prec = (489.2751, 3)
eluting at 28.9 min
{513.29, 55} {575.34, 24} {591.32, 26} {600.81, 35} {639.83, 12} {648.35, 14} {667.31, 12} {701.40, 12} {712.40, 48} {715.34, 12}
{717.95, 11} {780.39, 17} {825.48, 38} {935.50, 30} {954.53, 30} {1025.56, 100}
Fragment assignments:
ion	m/z
y(9)	1025.56
y(9)^2	513.29
y(6)	712.40
y(7)	825.48
y(8)	954.53
y(11)^2	591.32
y(5)	575.34
y(12)^2	648.35
y(12)-17^2	639.83
Ranked matches:
  AVNGVAEIHSEIVK (confidence 0.99)
Mods: none | Calculated monoisotopic mass: 1464.7936 Da | Precursor error: +6.7 ppm | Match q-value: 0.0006 | Observed mass: 1464.803 Da | Peptide ends: one end was not made by the enzyme

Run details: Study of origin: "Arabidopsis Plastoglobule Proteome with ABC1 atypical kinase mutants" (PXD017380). Sample: Arabidopsis thaliana. Experimental condition: strain: Col-0; time: 2.5 weeks growth; medium: soil, 16 hour photoperiod. Cleaved with trypsin. The spectra were recorded on Q Exactive.